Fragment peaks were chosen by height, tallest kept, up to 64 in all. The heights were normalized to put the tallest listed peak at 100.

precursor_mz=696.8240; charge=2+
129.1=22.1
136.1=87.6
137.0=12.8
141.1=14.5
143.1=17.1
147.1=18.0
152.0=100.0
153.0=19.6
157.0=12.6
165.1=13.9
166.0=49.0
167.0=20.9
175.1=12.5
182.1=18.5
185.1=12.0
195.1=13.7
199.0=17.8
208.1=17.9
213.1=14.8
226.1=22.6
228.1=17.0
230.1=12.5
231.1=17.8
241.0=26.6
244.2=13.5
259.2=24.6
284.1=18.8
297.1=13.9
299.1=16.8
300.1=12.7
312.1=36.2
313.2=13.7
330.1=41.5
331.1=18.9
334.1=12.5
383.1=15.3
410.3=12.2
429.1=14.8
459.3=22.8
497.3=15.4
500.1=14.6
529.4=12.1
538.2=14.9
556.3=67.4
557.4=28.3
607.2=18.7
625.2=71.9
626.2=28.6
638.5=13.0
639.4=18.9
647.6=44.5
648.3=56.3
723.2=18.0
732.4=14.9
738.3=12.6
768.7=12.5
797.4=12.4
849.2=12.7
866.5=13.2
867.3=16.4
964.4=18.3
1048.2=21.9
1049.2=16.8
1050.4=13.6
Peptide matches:
1. EEAVQIPS[+79.9663]PSQK (confident, 98%)
Calculated mass: 1391.6334 Da
Error: +0.1 ppm
Protein match: Putative Polycomb group protein ASXL2 (Asxl2, Q8BZ32)
Protein positions: 388-399
Observed mass: 1391.633 Da
Order taken from the database: Q5-I6, P7-S8, P9-Q11
Ions assigned: 625.2 y(6)-H3PO4; 648.3 prec-H3PO4^2+; 330.1 b(3); 312.1 b(3)-H2O; 241.0 b(2)-H2O; 259.2 b(2); 459.3 y(4); 129.1 y(1)-H2O; 964.4 y(8); 147.1 y(1); 723.2 y(6); 231.1 a(2); 429.1 b(4); 866.5 y(8)-H3PO4; 529.4 a(5)

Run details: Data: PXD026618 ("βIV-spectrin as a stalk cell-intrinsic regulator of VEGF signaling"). Taxonomy: Mus musculus. Sample details: material: endothelial cells; extract: phosphopeptide enrichment, TiO2. The mass spectrometer was Orbitrap Fusion Lumos. Fragments were measured at unit resolution, so match them within 0.5 m/z.